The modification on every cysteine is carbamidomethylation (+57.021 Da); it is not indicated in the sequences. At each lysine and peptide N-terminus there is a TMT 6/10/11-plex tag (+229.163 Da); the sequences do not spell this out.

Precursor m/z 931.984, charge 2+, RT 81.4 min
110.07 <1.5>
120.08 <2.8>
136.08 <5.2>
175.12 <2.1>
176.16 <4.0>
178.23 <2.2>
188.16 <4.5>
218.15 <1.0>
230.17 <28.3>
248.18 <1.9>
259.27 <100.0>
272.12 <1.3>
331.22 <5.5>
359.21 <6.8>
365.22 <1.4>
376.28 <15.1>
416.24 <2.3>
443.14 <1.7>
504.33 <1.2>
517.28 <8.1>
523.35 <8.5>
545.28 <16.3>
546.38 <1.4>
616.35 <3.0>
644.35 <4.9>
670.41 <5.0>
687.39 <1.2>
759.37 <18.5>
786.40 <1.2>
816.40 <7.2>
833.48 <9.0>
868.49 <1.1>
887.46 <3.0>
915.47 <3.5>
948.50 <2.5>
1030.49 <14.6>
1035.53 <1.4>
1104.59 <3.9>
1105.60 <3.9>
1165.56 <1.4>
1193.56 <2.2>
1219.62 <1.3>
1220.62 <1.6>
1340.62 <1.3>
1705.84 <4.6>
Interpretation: EGEVN[Deamidated]GVDYFFK
Estimated probability: 0.99
PTMs: deamidation on N5
Formula: C81[13C]8H129N15[15N]2O26
Explained intensity: 59%
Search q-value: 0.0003
Protein match: Guanylate kinase (gmk, O34328)
Taxon: Bacillus subtilis
Order taken from the database: none
Interpreted peaks: F immonium (120.08); Y immonium (136.08); whole tag (230.17); int VN[Deamidated]G (272.12); a1 (331.22); b1 (359.21); y1 (376.28); b2 (416.24); a3 (517.28); y2 (523.35); b3 (545.28); a4 (616.35); b4 (644.35); y3 (670.41); b5 (759.37); b6 (816.40); y4 (833.48); a7 (887.46); b7 (915.47); y5 (948.50); b8 (1030.49); y7 (1104.59); y7 isotope (1105.60); a9 (1165.56); b9 (1193.56); y8 (1219.62); y8 isotope (1220.62); b10 (1340.62)

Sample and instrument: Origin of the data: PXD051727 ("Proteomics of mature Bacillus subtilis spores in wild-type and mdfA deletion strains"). The sample material stems from Bacillus subtilis PY79. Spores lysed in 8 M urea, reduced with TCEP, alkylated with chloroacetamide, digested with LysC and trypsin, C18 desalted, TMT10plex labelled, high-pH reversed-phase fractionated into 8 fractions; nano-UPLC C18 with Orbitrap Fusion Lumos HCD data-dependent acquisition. Digested with trypsin.